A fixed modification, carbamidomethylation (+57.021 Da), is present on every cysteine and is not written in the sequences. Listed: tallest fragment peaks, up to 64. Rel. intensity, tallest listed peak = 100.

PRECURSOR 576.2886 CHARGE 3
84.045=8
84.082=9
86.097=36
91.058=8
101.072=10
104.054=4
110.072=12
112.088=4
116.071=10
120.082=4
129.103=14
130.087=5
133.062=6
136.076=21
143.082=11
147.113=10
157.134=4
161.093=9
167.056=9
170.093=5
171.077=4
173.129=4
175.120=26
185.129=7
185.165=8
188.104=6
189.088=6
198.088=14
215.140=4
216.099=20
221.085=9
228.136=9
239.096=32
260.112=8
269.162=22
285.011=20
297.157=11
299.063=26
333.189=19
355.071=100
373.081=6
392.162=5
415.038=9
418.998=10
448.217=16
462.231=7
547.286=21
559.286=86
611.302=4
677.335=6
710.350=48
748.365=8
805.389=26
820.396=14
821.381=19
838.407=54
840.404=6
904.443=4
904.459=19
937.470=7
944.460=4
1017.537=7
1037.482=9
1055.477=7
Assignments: 175.120 -> y1; 462.231 -> y4; 559.286 -> y5; 677.335 -> b6; 840.404 -> b7; 1055.477 -> b9; 1037.482 -> b9-H2O; 710.350 -> b13-H2O++; 84.045 -> immonium Q-NH3; 86.097 -> immonium L/I; 101.072 -> immonium Q; 110.072 -> immonium H; 112.088 -> immonium R-NH3; 136.076 -> immonium Y
Hits:
1. TTHHSLYSQIPATDR | fairly confident
Chemical formula: C74H115N23O25; Intensity explained: 30%; Backbone bonds with an ion: 6 of 14; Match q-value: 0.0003; Observed mass: 1725.844 Da; Order not shown by the fragments: T1-L6, S8-Q9, A12-D14

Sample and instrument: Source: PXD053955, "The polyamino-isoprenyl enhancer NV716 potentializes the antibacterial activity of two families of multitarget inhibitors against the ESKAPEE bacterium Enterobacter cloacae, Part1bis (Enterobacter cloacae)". The analysed material came from Enterobacter cloacae. Sample conditions: strain: ATCC 23355; material: cell lysate; extract: streptavidin enrichment of click-labelled proteins. Protease used: trypsin. The peptides were measured on Q Exactive Plus. Multiply charged fragments may be listed at their singly charged m/z, since the data were charge-deconvoluted.